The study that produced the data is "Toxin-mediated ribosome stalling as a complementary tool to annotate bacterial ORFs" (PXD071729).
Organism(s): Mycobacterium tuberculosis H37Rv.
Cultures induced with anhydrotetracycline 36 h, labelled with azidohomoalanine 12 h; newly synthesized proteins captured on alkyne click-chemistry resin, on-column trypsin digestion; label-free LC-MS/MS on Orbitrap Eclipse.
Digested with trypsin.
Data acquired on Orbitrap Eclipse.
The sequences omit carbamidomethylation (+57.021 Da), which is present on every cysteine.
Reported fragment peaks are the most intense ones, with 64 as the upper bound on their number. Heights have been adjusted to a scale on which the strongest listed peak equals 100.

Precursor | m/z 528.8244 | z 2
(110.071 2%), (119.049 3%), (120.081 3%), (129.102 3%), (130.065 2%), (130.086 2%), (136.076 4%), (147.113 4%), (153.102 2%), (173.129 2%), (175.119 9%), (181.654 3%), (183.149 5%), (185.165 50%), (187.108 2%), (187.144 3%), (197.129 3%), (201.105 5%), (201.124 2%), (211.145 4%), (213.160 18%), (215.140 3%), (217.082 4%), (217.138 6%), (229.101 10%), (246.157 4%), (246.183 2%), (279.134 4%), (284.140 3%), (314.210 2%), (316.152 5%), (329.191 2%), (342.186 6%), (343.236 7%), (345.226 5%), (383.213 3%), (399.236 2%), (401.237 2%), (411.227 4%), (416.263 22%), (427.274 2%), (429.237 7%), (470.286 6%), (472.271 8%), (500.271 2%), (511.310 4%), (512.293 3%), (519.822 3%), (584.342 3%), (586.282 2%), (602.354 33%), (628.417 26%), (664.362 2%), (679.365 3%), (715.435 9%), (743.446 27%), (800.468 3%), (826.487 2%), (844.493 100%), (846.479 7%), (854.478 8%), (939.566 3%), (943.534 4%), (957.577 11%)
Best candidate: VLTDVLAVAR
Estimated confidence: almost certain
Calculated mass: 1055.6339 Da | Explained intensity: 63% | Bonds covered: 8 of 9 | Protein: 8-amino-7-oxononanoate synthase 1 (bioF1, P9WQ87) | Taxon: Mycobacterium tuberculosis | Measured neutral mass: 1055.634 Da
Fragment assignments: [(175.119, "y1"), (185.165, "a2"), (187.144, "internal LT-CO"), (197.129, "internal LT-H2O"), (213.160, "b2"), (215.140, "internal LT"), (217.082, "internal TD"), (246.157, "y2"), (314.210, "b3"), (316.152, "internal TDV"), (345.226, "y3"), (399.236, "y4-NH3"), (411.227, "b4-H2O"), (416.263, "y4"), (429.237, "b4"), (470.286, "y9-H2O++"), (519.822, "p-H2O++"), (628.417, "y6"), (743.446, "y7"), (826.487, "y8-H2O"), (844.493, "y8"), (939.566, "y9-H2O"), (957.577, "y9")]
Likely also present: LPMIPGTSLK (2+, m/z 528.81): y1 147.113, b2 211.145, b3 342.186, y6 602.354, y7 715.435, y8 846.479, y9 943.534